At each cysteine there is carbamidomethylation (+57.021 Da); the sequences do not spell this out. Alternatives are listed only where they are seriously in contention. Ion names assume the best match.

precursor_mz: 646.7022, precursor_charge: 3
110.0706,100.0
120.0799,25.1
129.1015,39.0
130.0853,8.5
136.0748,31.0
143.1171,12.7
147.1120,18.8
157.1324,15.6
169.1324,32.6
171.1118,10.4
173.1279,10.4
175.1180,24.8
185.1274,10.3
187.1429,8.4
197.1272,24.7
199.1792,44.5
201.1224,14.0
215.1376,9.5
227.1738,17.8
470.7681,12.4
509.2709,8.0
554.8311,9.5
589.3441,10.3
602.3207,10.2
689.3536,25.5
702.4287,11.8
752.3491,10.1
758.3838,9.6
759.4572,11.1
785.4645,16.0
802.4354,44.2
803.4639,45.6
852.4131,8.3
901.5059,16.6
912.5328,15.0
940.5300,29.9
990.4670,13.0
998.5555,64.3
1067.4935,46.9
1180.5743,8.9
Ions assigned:
imm H	110.0706
y10	998.5555
y8	802.4354
internal-PV-CO	169.1324
imm Y	136.0748
b8	940.5300
y7	689.3536
b2-NH3 2+	120.0799
y1	175.1180
internal-PV	197.1272
y9	901.5059
b7-H2O	785.4645
a8	912.5328
internal-LS	201.1224
internal-VA-CO	143.1171
b8 2+	470.7681
b6	702.4287
internal-VA	171.1118
internal-LS-CO	173.1279
b5	589.3441
y6	602.3207
internal-IT	215.1376
internal-IT-CO	187.1429
Rank 1: RVVAYITHPVLSGAAVER
Match probability: 99%
Also possible: -
Molecular formula: C87H144N26O24; Calculated monoisotopic mass: 1937.0847 Da; Backbone bonds with an ion: 8 of 17

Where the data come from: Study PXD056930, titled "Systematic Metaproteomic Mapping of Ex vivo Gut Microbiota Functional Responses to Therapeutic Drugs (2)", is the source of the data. Sample conditions: organism: human gut metagenome; material: feces (ex vivo cultured gut microbiota). Digestion of the proteins employed trypsin. Mass spectrometer: Orbitrap Exploris 480. Fragmentation method: HCD.